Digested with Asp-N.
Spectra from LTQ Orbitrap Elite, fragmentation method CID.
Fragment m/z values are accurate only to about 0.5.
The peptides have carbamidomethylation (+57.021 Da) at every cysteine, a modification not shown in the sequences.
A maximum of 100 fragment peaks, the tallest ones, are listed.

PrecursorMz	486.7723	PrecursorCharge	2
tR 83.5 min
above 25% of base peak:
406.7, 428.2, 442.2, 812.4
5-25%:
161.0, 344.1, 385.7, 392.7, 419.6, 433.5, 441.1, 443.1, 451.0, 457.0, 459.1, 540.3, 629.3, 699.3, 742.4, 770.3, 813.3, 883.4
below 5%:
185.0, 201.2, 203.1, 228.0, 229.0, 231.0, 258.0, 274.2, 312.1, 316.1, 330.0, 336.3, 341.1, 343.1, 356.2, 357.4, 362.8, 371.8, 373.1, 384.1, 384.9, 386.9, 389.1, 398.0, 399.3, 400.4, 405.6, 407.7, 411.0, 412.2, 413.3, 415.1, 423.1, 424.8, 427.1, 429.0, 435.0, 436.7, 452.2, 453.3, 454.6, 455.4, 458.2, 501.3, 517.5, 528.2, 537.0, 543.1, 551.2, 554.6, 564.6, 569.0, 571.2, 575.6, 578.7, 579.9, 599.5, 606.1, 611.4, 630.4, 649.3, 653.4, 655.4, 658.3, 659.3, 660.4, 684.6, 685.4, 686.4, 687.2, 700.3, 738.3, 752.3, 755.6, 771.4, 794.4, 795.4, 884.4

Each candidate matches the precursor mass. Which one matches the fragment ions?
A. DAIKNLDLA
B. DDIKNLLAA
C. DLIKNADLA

Answer B: DDIKNLLAA.

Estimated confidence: 99%
Ions assigned:
m/z 161.0: y2
m/z 231.0: b2
m/z 274.2: y3
m/z 316.1: a3
m/z 344.1: b3
m/z 371.8: y7++
m/z 406.7: b7++
m/z 442.2: b8++
m/z 629.3: y6
m/z 630.4: y6 isotope
m/z 699.3: b6
m/z 700.3: b6 isotope
m/z 742.4: y7
m/z 794.4: b7-H2O
m/z 795.4: b7-NH3
m/z 812.4: b7
m/z 813.3: b7 isotope
m/z 883.4: b8
m/z 884.4: b8 isotope